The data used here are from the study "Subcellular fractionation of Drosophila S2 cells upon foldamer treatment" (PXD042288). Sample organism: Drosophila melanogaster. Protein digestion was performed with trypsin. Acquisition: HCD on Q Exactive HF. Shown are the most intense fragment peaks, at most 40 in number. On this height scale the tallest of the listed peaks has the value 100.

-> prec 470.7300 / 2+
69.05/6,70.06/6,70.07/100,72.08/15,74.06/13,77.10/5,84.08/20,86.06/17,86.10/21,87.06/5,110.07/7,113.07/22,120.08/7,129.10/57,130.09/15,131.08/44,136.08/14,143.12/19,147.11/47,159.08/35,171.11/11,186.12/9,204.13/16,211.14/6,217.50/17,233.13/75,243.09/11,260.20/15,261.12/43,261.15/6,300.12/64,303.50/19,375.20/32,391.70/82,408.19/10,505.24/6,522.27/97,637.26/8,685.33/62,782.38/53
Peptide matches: {"GTPYFGGNK": "near certain"}
Modified residues: none
Molecular formula: C43H61N11O13
Monoisotopic mass: 939.4450 Da
Share of listed intensity explained: 74%
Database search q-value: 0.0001
Order taken from the database: G1-T2
Peak annotations:
70.07: immonium P
74.06: immonium T
84.08: immonium K-NH3
87.06: immonium N
120.08: immonium F
129.10: y1-H2O
130.09: y1-NH3
131.08: a2
136.08: immonium Y
147.11: y1
159.08: b2
233.13: internal-PY-CO
261.12: internal-PY
261.15: y2
375.20: y4
391.70: y7++
408.19: internal-PYF
505.24: y5-NH3
522.27: y5
685.33: y6
782.38: y7